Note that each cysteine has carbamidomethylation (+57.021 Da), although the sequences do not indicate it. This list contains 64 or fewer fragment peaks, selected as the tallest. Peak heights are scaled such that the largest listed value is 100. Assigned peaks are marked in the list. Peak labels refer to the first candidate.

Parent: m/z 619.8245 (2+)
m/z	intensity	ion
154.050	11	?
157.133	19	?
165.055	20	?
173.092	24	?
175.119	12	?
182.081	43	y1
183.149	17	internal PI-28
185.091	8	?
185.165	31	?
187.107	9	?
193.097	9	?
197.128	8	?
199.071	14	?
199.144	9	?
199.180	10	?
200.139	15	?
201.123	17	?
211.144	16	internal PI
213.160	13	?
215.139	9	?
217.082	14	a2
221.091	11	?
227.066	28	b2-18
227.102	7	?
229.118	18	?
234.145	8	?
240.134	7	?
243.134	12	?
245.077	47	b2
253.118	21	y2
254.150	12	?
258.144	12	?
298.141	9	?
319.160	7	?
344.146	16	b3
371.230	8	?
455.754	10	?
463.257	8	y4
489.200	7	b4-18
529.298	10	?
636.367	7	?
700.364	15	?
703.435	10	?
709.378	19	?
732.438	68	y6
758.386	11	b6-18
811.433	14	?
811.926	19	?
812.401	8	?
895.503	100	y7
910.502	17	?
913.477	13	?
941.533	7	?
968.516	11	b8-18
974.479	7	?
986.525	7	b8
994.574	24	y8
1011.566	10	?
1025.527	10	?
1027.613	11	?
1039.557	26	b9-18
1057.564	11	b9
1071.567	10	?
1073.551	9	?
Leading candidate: EDVYIRPIAY
Probability: 0.99
Modified residues: none
Molecular formula: C58H87N13O17
Calculated mass: 1237.6343 Da
Intensity explained: 46%
Bonds covered: 6 of 9
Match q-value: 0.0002
Protein's organism: Aquifex aeolicus

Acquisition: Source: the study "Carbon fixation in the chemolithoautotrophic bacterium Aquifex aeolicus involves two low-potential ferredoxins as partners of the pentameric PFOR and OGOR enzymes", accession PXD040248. The analysed material came from Aquifex aeolicus. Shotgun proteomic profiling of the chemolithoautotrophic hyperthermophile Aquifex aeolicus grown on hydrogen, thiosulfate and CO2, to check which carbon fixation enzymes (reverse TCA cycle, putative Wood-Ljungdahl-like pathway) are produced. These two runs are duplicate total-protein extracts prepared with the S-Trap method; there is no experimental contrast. Cells lysed, total soluble and membrane proteins solubilised in 5% SDS, trypsin digested on S-Trap micro columns; nano-LC C18 (EASY-spray) on Q Exactive Plus, top-10 data-dependent acquisition, Proteome Discoverer/Sequest search. Experimental condition: strain: VF5; material: cells; medium: SME mineral medium with thiosulfate under H2/CO2; time: late exponential phase; extract: total protein extract (5% SDS), S-Trap digestion. Proteins were subjected to digestion with trypsin. Precursor fragmentation: HCD.